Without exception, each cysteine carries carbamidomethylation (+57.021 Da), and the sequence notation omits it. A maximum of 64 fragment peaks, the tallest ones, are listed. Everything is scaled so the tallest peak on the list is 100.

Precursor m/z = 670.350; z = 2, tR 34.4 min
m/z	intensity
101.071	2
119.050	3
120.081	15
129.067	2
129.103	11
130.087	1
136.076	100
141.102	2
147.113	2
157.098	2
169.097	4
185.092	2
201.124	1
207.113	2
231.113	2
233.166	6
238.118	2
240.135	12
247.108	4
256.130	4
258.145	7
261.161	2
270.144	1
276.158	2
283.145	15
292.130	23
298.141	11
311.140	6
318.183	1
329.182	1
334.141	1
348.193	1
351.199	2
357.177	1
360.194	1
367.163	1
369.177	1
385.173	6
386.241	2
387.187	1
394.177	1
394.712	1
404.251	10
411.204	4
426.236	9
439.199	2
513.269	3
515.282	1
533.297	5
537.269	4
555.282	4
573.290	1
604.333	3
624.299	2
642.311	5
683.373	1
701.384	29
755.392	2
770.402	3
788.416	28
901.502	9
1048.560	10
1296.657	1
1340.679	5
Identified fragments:
y1 +K	147.113
y2 +E	276.158
y3 +K	404.251
y4 +E	533.297
y5 +A	604.333
y6 +P	701.384
y6²⁺	351.199
y7 +S	788.416
y7²⁺	394.712
y8 +L	901.502
y9 +F	1048.560
b2 +GA	129.067
b3 +Y	292.130
b4 +F	439.199
y1-H2O	129.103
y1-NH3	130.087
y2-H2O	258.145
y3-H2O	386.241
y4-H2O	515.282
y6-H2O	683.373
y7-H2O	770.402
a2	101.071
a4	411.204
internal PA-CO	141.102
internal SP-CO	157.098
internal PA	169.097
internal SP	185.092
internal LS	201.124
internal FL-CO	233.166
internal SPA-H2O	238.118
internal SPA	256.130
internal FL	261.161
internal YF-CO	283.145
internal PAE	298.141
internal YF	311.140
internal AEK	329.182
internal FLS	348.193
internal EKE-H2O	369.177
internal SPAE	385.173
internal EKE	387.187
internal PAEK	426.236
internal PAEKE	555.282
imm(F)	120.081
imm(Y)	136.076
Proposed sequence: GAYFLSPAEKEK
Estimated confidence: 99%
Mods: none; Molecular formula: C62H94N14O19; Monoisotopic mass: 1338.6820 Da; Share of listed intensity explained: 87%; Bonds covered: 10 of 11; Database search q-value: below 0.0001; Protein match: Aldehyde-alcohol dehydrogenase (adhE, A0A0B7H3C5); Residues the ladder does not order: G1-A2

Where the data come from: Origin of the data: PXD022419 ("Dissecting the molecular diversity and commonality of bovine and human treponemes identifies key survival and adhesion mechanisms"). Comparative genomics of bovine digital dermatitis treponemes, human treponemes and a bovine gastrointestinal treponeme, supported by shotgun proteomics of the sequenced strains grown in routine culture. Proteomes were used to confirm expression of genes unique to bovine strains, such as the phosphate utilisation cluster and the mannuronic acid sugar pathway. Protein digestion was performed with trypsin. Data acquired on Q Exactive.